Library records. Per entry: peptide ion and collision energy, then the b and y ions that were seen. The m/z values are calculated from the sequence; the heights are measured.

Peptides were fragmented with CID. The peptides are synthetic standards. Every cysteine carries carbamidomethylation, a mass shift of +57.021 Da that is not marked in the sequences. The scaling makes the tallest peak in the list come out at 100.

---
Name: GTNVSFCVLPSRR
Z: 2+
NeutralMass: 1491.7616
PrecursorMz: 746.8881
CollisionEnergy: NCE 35
masses: [273.119, 331.220, 364.232, 372.188, 418.252, 444.248, 459.220, 515.305, 517.782, 561.298, 606.288, 610.832, 628.389, 659.832, 667.854, 718.377, 727.457, 766.319, 865.387, 887.488, 978.471, 1034.556, 1075.524, 1121.588, 1220.657, 1318.657]
heights: [21, 7, 2, 19, 5, 17, 17, 100, 31, 60, 19, 43, 40, 43, 40, 83, 26, 10, 21, 31, 24, 12, 2, 29, 5, 86]
ann: ["b3", "y2", "y6^2", "b4", "y3", "y7^2", "b5", "y4", "y8^2", "y9^2", "b6", "y10^2", "y5", "b12^2", "y11^2", "y12^2", "y6", "b7", "b8", "y7", "b9", "y8", "b10", "y9", "y10", "b12"]

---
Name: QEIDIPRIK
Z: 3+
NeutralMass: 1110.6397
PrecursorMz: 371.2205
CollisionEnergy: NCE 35
masses: [257.179, 258.108, 313.721, 427.777, 483.274, 486.219, 492.298, 513.351]
heights: [9, 1, 100, 13, 3, 6, 1, 17]
ann: ["y4^2", "b2", "y5^2", "y7^2", "b8^2", "b4", "y8^2", "y4"]

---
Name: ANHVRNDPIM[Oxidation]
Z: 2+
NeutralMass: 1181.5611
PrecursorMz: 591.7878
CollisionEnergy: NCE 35
masses: [279.137, 289.662, 323.146, 376.190, 404.196, 422.215, 430.718, 452.723, 491.217, 499.248, 509.265, 556.269, 578.316, 605.260, 692.359, 761.361, 807.386, 860.429, 904.438, 997.488, 1017.522]
heights: [4, 2, 15, 35, 8, 12, 5, 28, 7, 75, 100, 15, 8, 4, 2, 35, 75, 25, 12, 11, 35]
ann: ["y2", "b5^2", "b3", "y3", "b7^2", "b4", "y7^2", "b8^2", "y4", "y8^2", "b9^2", "y9^2", "b5", "y5", "b6", "y6", "b7", "y7", "b8", "y8", "b9"]

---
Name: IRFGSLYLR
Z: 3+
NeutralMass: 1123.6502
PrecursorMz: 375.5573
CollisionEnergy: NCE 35
masses: [175.119, 226.137, 270.192, 281.161, 282.679, 288.203, 326.195, 337.703, 419.235, 428.240, 451.266, 474.282, 475.777, 506.290, 561.314, 564.350, 674.398]
heights: [6, 31, 3, 6, 14, 40, 1, 45, 11, 6, 100, 3, 2, 5, 21, 7, 15]
ann: ["y1", "y3^2", "b2", "b5^2", "y4^2", "y2", "y5^2", "b6^2", "b7^2", "y7^2", "y3", "b4", "b8^2", "y8^2", "b5", "y4", "b6"]

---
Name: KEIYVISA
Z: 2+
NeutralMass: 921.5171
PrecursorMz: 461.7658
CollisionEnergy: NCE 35
masses: [177.087, 290.171, 371.229, 373.726, 389.239, 417.242, 534.292, 552.303, 633.361, 746.445, 833.477]
heights: [42, 31, 9, 8, 5, 58, 8, 7, 50, 100, 17]
ann: ["y2", "y3", "b3", "b6^2", "y4", "b7^2", "b4", "y5", "b5", "b6", "b7"]

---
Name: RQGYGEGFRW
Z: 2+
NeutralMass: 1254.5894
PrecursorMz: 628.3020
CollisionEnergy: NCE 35
masses: [205.097, 361.198, 505.252, 526.257, 550.251, 562.273, 565.288, 691.316, 748.337, 751.352, 895.406, 914.416, 971.437, 1099.496]
heights: [3, 3, 9, 100, 3, 9, 43, 40, 9, 3, 17, 3, 9, 11]
ann: ["y1", "y2", "b4", "b9^2", "y9^2", "b5", "y4", "b6", "b7", "y6", "b8", "y7", "y8", "y9"]

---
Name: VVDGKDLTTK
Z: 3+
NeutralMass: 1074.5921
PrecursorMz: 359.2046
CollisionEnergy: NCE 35
masses: [147.113, 199.144, 289.163, 314.171, 349.208, 353.211, 381.721, 439.235, 462.292, 465.251, 488.769, 499.287, 577.319]
heights: [1, 19, 1, 4, 2, 2, 14, 100, 1, 2, 22, 1, 1]
ann: ["y1", "b2", "y5^2", "b3", "y3", "y6^2", "y7^2", "y8^2", "y4", "b9^2", "y9^2", "b5", "y5"]

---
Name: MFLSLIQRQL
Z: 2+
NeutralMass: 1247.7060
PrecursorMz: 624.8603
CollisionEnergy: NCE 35
masses: [260.160, 279.116, 392.200, 416.262, 479.232, 485.806, 495.284, 544.320, 559.340, 592.316, 657.404, 705.400, 770.488, 833.459, 857.520, 970.604, 989.560, 1117.673]
heights: [4, 10, 10, 18, 8, 10, 14, 33, 100, 25, 35, 16, 10, 8, 24, 14, 22, 6]
ann: ["y2", "b2", "b3", "y3", "b4", "y8^2", "b8^2", "y4", "y9^2", "b5", "y5", "b6", "y6", "b7", "y7", "y8", "b8", "y9"]

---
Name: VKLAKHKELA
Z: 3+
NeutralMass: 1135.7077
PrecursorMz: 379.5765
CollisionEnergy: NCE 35
masses: [203.139, 228.171, 270.697, 299.171, 341.255, 363.219, 398.737, 403.274, 412.292, 455.279, 460.277, 467.795, 519.327, 524.337, 540.387, 597.336]
heights: [1, 4, 6, 24, 8, 4, 12, 3, 3, 100, 5, 4, 46, 13, 6, 9]
ann: ["y2", "b2", "b5^2", "y5^2", "b3", "y6^2", "y7^2", "b7^2", "b4", "y8^2", "y4", "b8^2", "y9^2", "b9^2", "b5", "y5"]

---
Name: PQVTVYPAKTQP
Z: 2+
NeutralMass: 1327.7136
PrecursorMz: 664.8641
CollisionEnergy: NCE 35
masses: [226.119, 325.187, 345.177, 426.235, 473.272, 492.779, 502.774, 525.303, 543.303, 544.309, 552.308, 607.332, 616.338, 641.362, 688.366, 785.419, 804.425, 856.456, 903.493, 984.551, 1004.541, 1085.599, 1103.609, 1213.658]
heights: [19, 26, 2, 7, 3, 2, 1, 28, 7, 3, 17, 100, 12, 64, 51, 1, 74, 7, 12, 12, 27, 12, 21, 16]
ann: ["b2", "b3", "y3", "b4", "y4", "b9^2", "y9^2", "b5", "b10^2", "y5", "y10^2", "b11^2", "y11^2", "y6", "b6", "b7", "y7", "b8", "y8", "b9", "y9", "b10", "y10", "b11"]

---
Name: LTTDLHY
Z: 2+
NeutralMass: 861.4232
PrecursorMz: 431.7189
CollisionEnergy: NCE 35
masses: [182.081, 215.139, 316.187, 319.140, 324.653, 341.182, 375.177, 547.251, 648.299, 681.357, 749.346]
heights: [6, 37, 3, 5, 2, 6, 7, 6, 100, 6, 11]
ann: ["y1", "b2", "b3", "y2", "y5^2", "b6^2", "y6^2", "y4", "y5", "b6", "y6"]

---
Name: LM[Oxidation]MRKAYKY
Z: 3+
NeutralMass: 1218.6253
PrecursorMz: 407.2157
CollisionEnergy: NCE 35
masses: [182.081, 261.127, 272.642, 274.638, 310.176, 336.689, 338.685, 374.204, 392.167, 414.740, 455.736, 473.239, 480.260, 519.783, 544.277, 548.268, 553.778, 676.363, 747.400, 910.464]
heights: [15, 5, 1, 3, 4, 3, 7, 16, 18, 3, 4, 5, 92, 100, 11, 1, 64, 1, 1, 4]
ann: ["y1", "b2", "y4^2", "b4^2", "y2", "y5^2", "b5^2", "b6^2", "b3", "y6^2", "b7^2", "y3", "y7^2", "b8^2", "y4", "b4", "y8^2", "b5", "b6", "b7"]

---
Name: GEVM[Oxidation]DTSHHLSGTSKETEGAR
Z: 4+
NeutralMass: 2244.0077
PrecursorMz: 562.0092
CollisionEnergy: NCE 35
masses: [175.119, 187.071, 246.156, 286.140, 303.178, 331.659, 395.706, 412.546, 423.184, 432.220, 433.175, 439.222, 458.232, 485.877, 489.746, 503.918, 505.703, 518.257, 528.575, 533.268, 548.202, 566.612, 571.590, 604.954, 605.761, 618.315, 634.272, 648.286, 653.966, 662.310, 667.294, 684.796, 686.844, 690.973, 728.312, 730.003, 736.282, 755.374, 790.405, 792.360, 798.890, 849.414, 873.341, 877.437, 906.927, 1010.400]
heights: [2, 9, 1, 6, 11, 1, 2, 4, 1, 9, 5, 4, 12, 2, 4, 10, 11, 9, 4, 36, 14, 5, 2, 47, 21, 17, 4, 36, 100, 19, 2, 5, 100, 5, 9, 4, 2, 5, 4, 12, 4, 2, 2, 1, 6, 2]
ann: ["y1", "b2", "y2", "b3", "y3", "y6^2", "y7^2", "y12^3", "b12^3", "y4", "b4", "y8^2", "y13^3", "b14^3", "y9^2", "y14^3", "b9^2", "y10^2", "b15^3", "y5", "b5", "y16^3", "b16^3", "y17^3", "b11^2", "y12^2", "b12^2", "b18^3", "y18^3", "y6", "b19^3", "b13^2", "y13^2", "b20^3", "b14^2", "y20^3", "b7", "y14^2", "y7", "b15^2", "y15^2", "y16^2", "b8", "y8", "y17^2", "b9"]

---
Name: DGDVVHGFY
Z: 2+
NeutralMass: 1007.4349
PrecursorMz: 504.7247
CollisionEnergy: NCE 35
masses: [173.056, 182.081, 288.083, 311.653, 329.150, 340.654, 361.187, 386.171, 387.151, 414.188, 418.701, 447.211, 486.219, 523.230, 622.298, 623.278, 680.300, 721.367, 827.368, 836.394, 893.415]
heights: [3, 42, 21, 2, 2, 2, 3, 4, 17, 40, 4, 4, 24, 20, 57, 25, 3, 21, 100, 15, 3]
ann: ["b2", "y1", "b3", "y5^2", "y2", "b7^2", "y6^2", "y3", "b4", "b8^2", "y7^2", "y8^2", "b5", "y4", "y5", "b6", "b7", "y6", "b8", "y7", "y8"]